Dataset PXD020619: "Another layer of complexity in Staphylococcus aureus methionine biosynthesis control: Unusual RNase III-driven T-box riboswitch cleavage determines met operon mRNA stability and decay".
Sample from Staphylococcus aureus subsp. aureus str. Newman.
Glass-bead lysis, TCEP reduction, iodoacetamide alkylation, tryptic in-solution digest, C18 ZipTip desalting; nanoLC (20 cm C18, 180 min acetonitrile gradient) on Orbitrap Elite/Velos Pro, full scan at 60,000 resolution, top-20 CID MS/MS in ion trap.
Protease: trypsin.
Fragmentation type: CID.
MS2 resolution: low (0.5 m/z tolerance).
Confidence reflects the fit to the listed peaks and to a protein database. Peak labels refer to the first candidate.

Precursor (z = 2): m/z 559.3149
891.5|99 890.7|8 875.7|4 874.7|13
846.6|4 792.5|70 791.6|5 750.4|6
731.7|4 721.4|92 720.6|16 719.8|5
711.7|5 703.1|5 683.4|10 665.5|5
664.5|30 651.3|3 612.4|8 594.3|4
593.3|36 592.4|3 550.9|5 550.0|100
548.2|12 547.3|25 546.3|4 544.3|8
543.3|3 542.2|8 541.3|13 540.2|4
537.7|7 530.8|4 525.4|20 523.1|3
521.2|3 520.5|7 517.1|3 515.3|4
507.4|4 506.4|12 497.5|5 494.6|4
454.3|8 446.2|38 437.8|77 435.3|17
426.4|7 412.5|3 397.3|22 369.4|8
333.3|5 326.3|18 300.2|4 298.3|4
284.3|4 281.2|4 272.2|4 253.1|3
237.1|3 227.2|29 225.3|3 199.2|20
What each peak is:
272.2 y2
435.3 y3
506.4 y4
593.3 y5
664.5 y6
721.4 y7
792.5 y8
891.5 y9
446.2 y9²⁺
227.2 b2
326.3 b3
397.3 b4
454.3 b5
525.4 b6
612.4 b7
683.4 b8
846.6 b9
199.2 a2
298.3 a3
369.4 a4
497.5 a6
550.0 precursor-H2O²⁺
ID: LIVAGASAYSR(+10.01)
Conf.: almost certain
Close rivals: none
Modifications: a heavy SILAC label on R11
Calculated mass: 1116.6167 Da
Share of listed intensity explained: 67%
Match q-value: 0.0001